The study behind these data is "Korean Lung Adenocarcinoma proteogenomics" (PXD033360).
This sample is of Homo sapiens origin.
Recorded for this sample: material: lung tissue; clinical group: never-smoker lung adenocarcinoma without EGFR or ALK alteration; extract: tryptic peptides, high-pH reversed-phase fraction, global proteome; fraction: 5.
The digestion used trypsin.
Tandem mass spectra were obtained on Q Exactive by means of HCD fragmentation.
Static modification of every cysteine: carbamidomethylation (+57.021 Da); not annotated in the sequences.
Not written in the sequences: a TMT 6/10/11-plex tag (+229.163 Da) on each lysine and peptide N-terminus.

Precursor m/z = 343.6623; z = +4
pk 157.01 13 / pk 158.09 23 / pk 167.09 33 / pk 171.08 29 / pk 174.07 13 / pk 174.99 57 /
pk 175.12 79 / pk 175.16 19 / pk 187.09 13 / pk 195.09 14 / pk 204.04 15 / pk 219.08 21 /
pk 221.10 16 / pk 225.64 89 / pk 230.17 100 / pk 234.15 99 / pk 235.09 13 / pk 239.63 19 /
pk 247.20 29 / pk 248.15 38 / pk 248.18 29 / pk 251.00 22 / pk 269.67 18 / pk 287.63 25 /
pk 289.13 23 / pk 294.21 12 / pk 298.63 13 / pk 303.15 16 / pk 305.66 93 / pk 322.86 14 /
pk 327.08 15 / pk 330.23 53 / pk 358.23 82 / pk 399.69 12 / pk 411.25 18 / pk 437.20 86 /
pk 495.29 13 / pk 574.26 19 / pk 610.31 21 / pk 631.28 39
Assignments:
* 230.17 = cleaved tag
* 305.66 = b3(2+)
* 437.20 = y3
* 358.23 = b1
* 175.12 = y1
* 330.23 = a1
* 631.28 = y5
* 248.15 = b2(2+)
* 167.09 = int GH-CO
* 287.63 = y4(2+)
* 158.09 = y1-NH3
* 289.13 = y2-NH3
* 610.31 = b3
* 574.26 = y4
* 239.63 = b2-NH3(2+)
* 195.09 = int GH
* 495.29 = b2
* 399.69 = b5(2+)
ID: QHDMGHMMR
Assignment confidence: secure
Modified residues: only the fixed ones
Error: -0.6 ppm
Intensity explained: 57%
Backbone bonds with an ion: 7 of 8
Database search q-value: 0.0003
Precursor neutral mass: 1370.620 Da